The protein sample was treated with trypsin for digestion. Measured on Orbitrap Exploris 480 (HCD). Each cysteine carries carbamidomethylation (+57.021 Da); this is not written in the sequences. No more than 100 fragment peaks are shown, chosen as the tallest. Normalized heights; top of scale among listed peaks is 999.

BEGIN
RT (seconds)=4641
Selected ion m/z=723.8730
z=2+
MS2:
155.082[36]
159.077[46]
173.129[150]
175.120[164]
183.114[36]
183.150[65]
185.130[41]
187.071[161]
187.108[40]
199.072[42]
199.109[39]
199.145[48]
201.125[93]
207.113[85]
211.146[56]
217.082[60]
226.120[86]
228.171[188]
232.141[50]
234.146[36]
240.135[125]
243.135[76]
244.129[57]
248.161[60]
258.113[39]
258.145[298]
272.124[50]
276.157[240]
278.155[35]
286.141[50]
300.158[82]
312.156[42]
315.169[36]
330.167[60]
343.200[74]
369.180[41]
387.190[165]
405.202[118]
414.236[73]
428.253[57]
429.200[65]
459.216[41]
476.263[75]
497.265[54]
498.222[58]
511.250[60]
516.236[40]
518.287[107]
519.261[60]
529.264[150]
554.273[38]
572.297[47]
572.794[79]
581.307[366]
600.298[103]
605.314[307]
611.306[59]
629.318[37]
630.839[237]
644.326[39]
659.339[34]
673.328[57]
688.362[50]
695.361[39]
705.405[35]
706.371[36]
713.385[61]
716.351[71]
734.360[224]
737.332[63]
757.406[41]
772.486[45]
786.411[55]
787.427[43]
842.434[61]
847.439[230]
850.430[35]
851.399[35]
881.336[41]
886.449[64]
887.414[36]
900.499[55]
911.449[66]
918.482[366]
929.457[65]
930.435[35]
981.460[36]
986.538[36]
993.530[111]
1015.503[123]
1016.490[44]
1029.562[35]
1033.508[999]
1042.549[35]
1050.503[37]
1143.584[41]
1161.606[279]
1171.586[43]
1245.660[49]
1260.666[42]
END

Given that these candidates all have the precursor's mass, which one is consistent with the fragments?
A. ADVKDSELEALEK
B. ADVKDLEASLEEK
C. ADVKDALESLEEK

(C)
Tally of matched b and y ions: 13 for A, 19 for B and 23 for C.

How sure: 99%
Assigned peaks:
276.16 → y2
405.20 → y3
518.29 → y4
605.31 → y5
734.36 → y6
847.44 → y7
918.48 → y8
1033.51 → y9
1161.61 → y10
581.31 → y10++
1260.67 → y11
630.84 → y11++
688.36 → y12++
187.07 → b2
286.14 → b3
414.24 → b4
529.26 → b5
600.30 → b6
713.39 → b7
842.43 → b8
929.46 → b9
1042.55 → b10
1171.59 → b11
387.19 → y3-H2O
716.35 → y6-H2O
1015.50 → y9-H2O
1016.49 → y9-NH3
1143.58 → y10-H2O
572.30 → y10-H2O++
572.79 → y10-NH3++
511.25 → b5-H2O
911.45 → b9-H2O
159.08 → a2
258.15 → a3
173.13 → int(SL-CO)
183.11 → int(SL-H2O)
185.13 → int(AL)
199.07 → int(ES-H2O)
201.13 → int(SL)
217.08 → int(ES)
228.17 → int(VK)
243.14 → int(LE)
244.13 → int(KD)
300.16 → int(DAL)
312.16 → int(LES-H2O)
315.17 → int(KDA)
330.17 → int(LES)
343.20 → int(DVK)
428.25 → int(KDAL)
429.20 → int(DALE)